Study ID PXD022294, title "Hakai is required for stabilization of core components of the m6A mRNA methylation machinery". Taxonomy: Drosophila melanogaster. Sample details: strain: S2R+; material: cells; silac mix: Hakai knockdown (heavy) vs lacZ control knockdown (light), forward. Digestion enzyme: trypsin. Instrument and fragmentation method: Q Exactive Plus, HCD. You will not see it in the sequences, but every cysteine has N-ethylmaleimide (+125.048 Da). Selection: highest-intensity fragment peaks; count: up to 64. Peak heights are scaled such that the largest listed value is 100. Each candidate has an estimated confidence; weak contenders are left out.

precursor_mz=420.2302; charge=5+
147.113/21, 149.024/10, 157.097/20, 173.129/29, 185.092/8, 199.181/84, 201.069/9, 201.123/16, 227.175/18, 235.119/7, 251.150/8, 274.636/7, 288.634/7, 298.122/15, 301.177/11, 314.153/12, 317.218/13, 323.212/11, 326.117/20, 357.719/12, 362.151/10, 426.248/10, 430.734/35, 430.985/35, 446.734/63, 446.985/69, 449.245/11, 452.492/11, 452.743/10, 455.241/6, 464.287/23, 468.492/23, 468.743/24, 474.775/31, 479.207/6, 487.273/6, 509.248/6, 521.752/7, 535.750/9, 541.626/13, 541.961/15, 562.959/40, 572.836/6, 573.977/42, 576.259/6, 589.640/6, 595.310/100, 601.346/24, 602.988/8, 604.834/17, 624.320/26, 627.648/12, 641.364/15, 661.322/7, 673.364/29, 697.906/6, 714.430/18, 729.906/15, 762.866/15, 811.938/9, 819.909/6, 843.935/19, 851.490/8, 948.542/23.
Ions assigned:
147.11 y1
317.22 y3
464.29 y4
601.35 y5
301.18 y5++
714.43 y6
357.72 y6++
851.49 y7
426.25 y7++
948.54 y8
474.78 y8++
604.83 y10++
673.36 y11++
449.25 y11+++
729.91 y12++
843.94 y13++
562.96 y13+++
595.31 y14+++
624.32 y15+++
227.18 b2
572.84 y10-CH4SO++
641.36 y11-CH4SO++
697.91 y12-CH4SO++
811.94 y13-CH4SO++
199.18 a2
157.10 internal-SP-CO
173.13 internal-LS-CO
185.09 internal-SP
201.12 internal-LS
235.12 internal-PH
251.15 internal-LH
298.12 internal-PC-CO
326.12 internal-PC
455.24 internal-LHFG
479.21 internal-CLH
576.26 internal-PCLH
Leading candidate: LLSPCLHM(+15.99)LPHLHFGLK
Confidence in the match: 0.99
Modifications: oxidation on M8
Calculated monoisotopic mass: 2096.1063 Da
Mass error: +3.9 ppm
Cleavages seen: 13 of 16
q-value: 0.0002
Neutral mass: 2096.115 Da
Order not fixed by the main ion series: M8-L9, G15-L16